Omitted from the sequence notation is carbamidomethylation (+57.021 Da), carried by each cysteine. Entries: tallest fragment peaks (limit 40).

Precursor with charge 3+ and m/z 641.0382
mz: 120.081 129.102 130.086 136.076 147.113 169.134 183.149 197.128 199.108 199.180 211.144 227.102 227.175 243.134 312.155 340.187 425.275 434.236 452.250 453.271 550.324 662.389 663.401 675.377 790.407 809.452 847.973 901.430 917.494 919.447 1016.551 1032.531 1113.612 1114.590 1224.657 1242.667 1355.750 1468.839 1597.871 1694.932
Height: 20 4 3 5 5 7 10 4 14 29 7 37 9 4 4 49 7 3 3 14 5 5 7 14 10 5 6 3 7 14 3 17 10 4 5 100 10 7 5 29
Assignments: y1 at 147.113, y6 at 675.377, y7 at 790.407, y8 at 919.447, y9 at 1032.531, y11 at 1242.667, y12 at 1355.750, y13 at 1468.839, y14 at 1597.871, y15 at 1694.932, y15++ at 847.973, b2 at 227.175, b4 at 453.271, y1-H2O at 129.102, y1-NH3 at 130.086, y8-H2O at 901.430, y11-H2O at 1224.657, a2 at 199.180, a4 at 425.275, internal LP-CO at 183.149, internal PE-CO at 199.108, internal LP at 211.144, internal PE at 227.102, internal EI at 243.134, internal LPE at 340.187, internal PEIIP at 550.324
Leading candidate: ILPEIIPILEDGLRSDK
Chance of being right: 0.99
Also possible: none found
Molecular formula: C87H149N21O27
Precursor error: -0.2 ppm
Share of listed intensity explained: 83%
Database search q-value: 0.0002
Source protein: Stalled ribosome sensor GCN1 (gcn1, A0AC58G8S1)
Organism: Danio rerio
Measured neutral mass: 1920.093 Da
Order taken from the database: P7-I8, G12-D16

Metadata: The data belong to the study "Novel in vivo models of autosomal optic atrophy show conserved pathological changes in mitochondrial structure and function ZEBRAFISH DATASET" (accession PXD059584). organism=Danio rerio. Sample conditions: material: larval heads. Protease for the digest: trypsin. Acquisition was done on Q Exactive. Fragment m/z values are singly charged equivalents where a charge could be assigned, and as recorded otherwise.